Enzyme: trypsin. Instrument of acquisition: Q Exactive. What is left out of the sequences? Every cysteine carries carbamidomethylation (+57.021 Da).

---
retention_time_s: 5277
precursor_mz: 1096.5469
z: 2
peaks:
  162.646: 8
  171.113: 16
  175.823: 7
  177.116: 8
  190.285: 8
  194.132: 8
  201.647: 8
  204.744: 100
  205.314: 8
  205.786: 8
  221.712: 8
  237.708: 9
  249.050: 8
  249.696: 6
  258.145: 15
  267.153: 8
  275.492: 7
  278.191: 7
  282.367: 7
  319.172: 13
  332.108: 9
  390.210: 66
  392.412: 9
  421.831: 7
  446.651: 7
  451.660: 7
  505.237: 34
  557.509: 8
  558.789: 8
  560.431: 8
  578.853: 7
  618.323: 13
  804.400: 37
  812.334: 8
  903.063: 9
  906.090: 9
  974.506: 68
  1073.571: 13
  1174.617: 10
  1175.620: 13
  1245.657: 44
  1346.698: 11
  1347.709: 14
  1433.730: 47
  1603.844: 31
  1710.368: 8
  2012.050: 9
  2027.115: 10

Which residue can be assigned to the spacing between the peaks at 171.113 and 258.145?
Delta = 87.032; match: serine (S) (residue mass 87.032).

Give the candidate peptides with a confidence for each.
VASEDSGLSTATVGLWIDAGSR, 99%

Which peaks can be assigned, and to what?
974.506 y9, 390.210 y4, 1433.730 y14, 1245.657 y12, 804.400 y7, 505.237 y5, 1603.844 y16, 171.113 b2, 258.145 b3, 1347.709 y13 isotope, 1073.571 y10, 319.172 y3, 1175.620 y11 isotope, 618.323 y6, 1346.698 y13, 1174.617 y11, 332.108 internal SED